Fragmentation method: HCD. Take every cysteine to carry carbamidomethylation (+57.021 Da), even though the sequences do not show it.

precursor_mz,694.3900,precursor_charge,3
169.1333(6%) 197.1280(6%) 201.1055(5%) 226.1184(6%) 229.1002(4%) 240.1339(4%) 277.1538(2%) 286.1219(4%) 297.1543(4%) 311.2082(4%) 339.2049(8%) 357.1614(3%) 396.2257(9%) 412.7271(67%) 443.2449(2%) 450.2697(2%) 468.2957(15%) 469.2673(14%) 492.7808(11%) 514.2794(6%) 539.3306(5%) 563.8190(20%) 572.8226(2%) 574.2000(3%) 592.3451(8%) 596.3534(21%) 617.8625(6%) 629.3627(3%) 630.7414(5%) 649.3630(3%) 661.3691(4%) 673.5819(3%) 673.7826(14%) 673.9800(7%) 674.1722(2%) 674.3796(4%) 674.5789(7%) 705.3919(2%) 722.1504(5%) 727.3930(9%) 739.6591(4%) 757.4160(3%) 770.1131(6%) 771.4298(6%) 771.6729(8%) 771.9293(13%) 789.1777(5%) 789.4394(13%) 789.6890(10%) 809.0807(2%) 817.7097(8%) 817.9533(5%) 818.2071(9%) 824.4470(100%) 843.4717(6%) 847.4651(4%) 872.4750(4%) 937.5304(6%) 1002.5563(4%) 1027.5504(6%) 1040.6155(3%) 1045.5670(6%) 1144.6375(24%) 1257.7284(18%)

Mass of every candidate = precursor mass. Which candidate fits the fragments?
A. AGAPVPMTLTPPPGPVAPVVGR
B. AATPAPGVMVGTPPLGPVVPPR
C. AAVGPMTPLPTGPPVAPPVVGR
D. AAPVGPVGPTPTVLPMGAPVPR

The answer is D, AAPVGPVGPTPTVLPMGAPVPR. Matching the b and y ions to the spectrum gives 3 for A, 1 for B, 2 for C and 19 for D.

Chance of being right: 0.99
Assignments: 169.1333 is internal PV-28; 197.1280 is internal PV; 201.1055 is internal PM-28; 226.1184 is internal GAP; 229.1002 is internal PM; 240.1339 is b3; 286.1219 is internal PMG; 311.2082 is a4; 339.2049 is b4; 357.1614 is internal PMGA; 396.2257 is b5; 412.7271 is y8^2+; 450.2697 is internal PVGPV; 468.2957 is y4; 469.2673 is y9^2+; 539.3306 is y5; 592.3451 is b7; 596.3534 is y6; 617.8625 is y12^2+; 649.3630 is b8; 727.3930 is y7; 824.4470 is y8; 843.4717 is y17^2+; 847.4651 is b10; 937.5304 is y9; 1027.5504 is b12-18; 1045.5670 is b12; 1144.6375 is b13; 1257.7284 is b14